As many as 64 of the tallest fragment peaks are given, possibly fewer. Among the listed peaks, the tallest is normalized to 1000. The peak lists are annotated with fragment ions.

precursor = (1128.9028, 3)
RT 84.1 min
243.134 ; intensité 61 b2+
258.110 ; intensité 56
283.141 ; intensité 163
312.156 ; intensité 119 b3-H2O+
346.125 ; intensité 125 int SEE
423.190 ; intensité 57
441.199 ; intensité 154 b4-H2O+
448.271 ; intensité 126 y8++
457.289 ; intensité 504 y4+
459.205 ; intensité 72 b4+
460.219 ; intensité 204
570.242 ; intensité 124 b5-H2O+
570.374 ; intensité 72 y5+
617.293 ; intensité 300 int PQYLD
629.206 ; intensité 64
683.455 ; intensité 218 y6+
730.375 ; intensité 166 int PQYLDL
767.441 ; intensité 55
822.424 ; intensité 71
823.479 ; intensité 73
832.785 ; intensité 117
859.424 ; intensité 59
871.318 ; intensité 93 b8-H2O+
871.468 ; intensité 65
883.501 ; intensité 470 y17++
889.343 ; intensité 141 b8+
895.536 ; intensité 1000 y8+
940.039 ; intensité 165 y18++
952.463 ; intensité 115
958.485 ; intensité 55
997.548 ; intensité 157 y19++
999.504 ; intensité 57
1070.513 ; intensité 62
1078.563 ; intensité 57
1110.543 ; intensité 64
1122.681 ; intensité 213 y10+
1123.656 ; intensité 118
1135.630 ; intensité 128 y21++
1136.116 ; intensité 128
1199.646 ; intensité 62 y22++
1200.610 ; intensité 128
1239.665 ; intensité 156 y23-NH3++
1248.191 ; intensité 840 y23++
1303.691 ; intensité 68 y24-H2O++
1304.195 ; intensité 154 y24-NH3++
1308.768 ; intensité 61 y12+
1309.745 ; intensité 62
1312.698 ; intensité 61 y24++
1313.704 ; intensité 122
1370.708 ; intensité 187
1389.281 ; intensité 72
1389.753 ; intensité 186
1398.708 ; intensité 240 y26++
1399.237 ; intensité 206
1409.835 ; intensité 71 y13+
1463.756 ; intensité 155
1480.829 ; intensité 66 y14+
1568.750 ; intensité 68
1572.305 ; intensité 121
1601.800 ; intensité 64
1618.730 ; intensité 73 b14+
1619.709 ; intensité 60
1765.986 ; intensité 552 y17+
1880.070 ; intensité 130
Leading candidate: ELSEEGDEPQYLDLPSTATSVNIPDLLPGRK isolated at M+1
Conf.: 0.90
Other candidates: none
Molecular formula: C147H235N37O54; Theoretical neutral mass: 3382.6780 Da; Cleavages seen: 18 of 30; Source protein: Fibronectin (FN1, P02751); Protein positions: 755-785; Taxon: Homo sapiens; Neutral mass: 3383.687 Da (M+1 peak)

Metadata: The origin of the sample is Homo sapiens. The sample: material: lung tissue; clinical group: adjacent non-malignant lung tissue; method: nanoLC-MS/MS, Q Exactive Plus, data-dependent, label-free. Fragmentation used: HCD.